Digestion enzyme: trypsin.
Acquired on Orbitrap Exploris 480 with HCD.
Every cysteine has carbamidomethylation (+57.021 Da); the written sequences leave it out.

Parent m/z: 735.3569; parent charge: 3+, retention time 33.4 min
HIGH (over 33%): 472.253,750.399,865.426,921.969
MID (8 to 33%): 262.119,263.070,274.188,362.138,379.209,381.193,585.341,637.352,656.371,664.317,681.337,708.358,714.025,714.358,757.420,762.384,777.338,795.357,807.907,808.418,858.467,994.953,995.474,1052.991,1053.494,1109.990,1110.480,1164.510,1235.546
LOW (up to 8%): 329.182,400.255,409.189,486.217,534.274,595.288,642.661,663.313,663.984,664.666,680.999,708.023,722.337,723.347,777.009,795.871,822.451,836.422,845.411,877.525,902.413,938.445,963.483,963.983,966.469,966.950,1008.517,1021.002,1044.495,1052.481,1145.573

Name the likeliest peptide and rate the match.
VDM(ox)LDDPELRELVEMEVR (firm, 99%)

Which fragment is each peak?
y2+ 274.188, b3+ 362.138, y4+ 534.274, y10++ 637.352, y5+ 663.313, precursor-CH4SO+++ 714.025, precursor-CH4SO+++ isotope 714.358, y12++ 750.399, y6+ 762.384, y13++ 807.907, y14++ 865.426, y15++ 921.969, y16-CH4SO++ 963.483, y16-CH4SO++ isotope 963.983, y16++ 995.474, y17-CH4SO++ 1021.002, y17-NH3++ 1044.495, y17++ 1052.991, y17++ isotope 1053.494
Likely interfering peptide: GFGFIAQDDGGADVFCHHTAIQTDGFR, charge 4, m/z 735.58; its peaks: b3+ 262.119, y3+ 379.209, b4+ 409.189, y5+ 595.288, y6+ 723.347, y7+ 836.422, y9+ 1008.517, y10+ 1145.573